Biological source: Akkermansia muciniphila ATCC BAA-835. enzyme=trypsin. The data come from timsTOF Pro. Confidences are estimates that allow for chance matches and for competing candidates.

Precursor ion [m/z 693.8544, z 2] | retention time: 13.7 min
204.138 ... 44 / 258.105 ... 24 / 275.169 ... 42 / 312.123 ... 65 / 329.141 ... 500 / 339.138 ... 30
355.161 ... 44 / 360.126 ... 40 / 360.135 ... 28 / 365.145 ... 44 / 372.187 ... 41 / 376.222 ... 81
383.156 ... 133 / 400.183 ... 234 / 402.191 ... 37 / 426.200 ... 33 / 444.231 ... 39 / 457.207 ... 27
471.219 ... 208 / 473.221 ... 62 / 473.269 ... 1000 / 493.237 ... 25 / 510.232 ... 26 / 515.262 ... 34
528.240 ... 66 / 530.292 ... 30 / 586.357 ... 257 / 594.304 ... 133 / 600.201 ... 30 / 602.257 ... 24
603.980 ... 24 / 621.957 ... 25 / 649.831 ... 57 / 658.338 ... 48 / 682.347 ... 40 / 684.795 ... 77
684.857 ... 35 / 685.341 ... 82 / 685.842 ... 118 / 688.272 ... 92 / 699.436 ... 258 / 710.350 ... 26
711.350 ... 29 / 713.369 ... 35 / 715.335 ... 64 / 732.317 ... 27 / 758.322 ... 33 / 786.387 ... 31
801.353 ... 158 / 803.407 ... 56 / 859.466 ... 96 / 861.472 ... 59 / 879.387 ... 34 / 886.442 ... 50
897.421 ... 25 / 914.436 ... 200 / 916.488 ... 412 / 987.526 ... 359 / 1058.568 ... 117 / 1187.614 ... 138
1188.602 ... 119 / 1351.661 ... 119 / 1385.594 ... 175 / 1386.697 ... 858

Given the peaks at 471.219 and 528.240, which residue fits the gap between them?
The gap amounts to 57.021; the matching residue is glycine (G) at residue mass 57.021.

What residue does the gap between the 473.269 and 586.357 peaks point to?
The separation is 113.088, consistent with leucine or isoleucine (L/I) at residue mass 113.084.

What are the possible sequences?
AQEAAGC[Carbamidomethyl]ILPTAGK (prob. 99%)

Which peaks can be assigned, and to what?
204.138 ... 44 [y2] / 258.105 ... 24 [?] / 275.169 ... 42 [y3] / 312.123 ... 65 [b3-NH3] / 329.141 ... 500 [b3] / 339.138 ... 30 [?]
355.161 ... 44 [?] / 360.126 ... 40 [?] / 360.135 ... 28 [internal AAGC[Carbamidomethyl]] / 365.145 ... 44 [?] / 372.187 ... 41 [a4] / 376.222 ... 81 [y4]
383.156 ... 133 [b4-NH3] / 400.183 ... 234 [b4] / 402.191 ... 37 [?] / 426.200 ... 33 [?] / 444.231 ... 39 [?] / 457.207 ... 27 [?]
471.219 ... 208 [b5] / 473.221 ... 62 [?] / 473.269 ... 1000 [y5] / 493.237 ... 25 [?] / 510.232 ... 26 [b6-H2O] / 515.262 ... 34 [?]
528.240 ... 66 [b6] / 530.292 ... 30 [?] / 586.357 ... 257 [y6] / 594.304 ... 133 [y12++] / 600.201 ... 30 [?] / 602.257 ... 24 [?]
603.980 ... 24 [?] / 621.957 ... 25 [?] / 649.831 ... 57 [y13-NH3++] / 658.338 ... 48 [y13++] / 682.347 ... 40 [?] / 684.795 ... 77 [?]
684.857 ... 35 [prec-H2O++] / 685.341 ... 82 [prec-NH3++] / 685.842 ... 118 [prec-NH3++ isotope] / 688.272 ... 92 [b7] / 699.436 ... 258 [y7] / 710.350 ... 26 [?]
711.350 ... 29 [?] / 713.369 ... 35 [?] / 715.335 ... 64 [?] / 732.317 ... 27 [?] / 758.322 ... 33 [?] / 786.387 ... 31 [?]
801.353 ... 158 [b8] / 803.407 ... 56 [?] / 859.466 ... 96 [y8] / 861.472 ... 59 [?] / 879.387 ... 34 [?] / 886.442 ... 50 [a9]
897.421 ... 25 [b9-NH3] / 914.436 ... 200 [b9] / 916.488 ... 412 [y9] / 987.526 ... 359 [y10] / 1058.568 ... 117 [y11] / 1187.614 ... 138 [y12]
1188.602 ... 119 [?] / 1351.661 ... 119 [?] / 1385.594 ... 175 [?] / 1386.697 ... 858 [prec]

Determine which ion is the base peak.
The ion y5 gives the peak at m/z 473.269; it corresponds to the last 5 residues (PTAGK), charge 1+.

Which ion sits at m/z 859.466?
The ion observed at m/z 859.466 is y8. It represents the last 8 residues (CILPTAGK), charge 1+.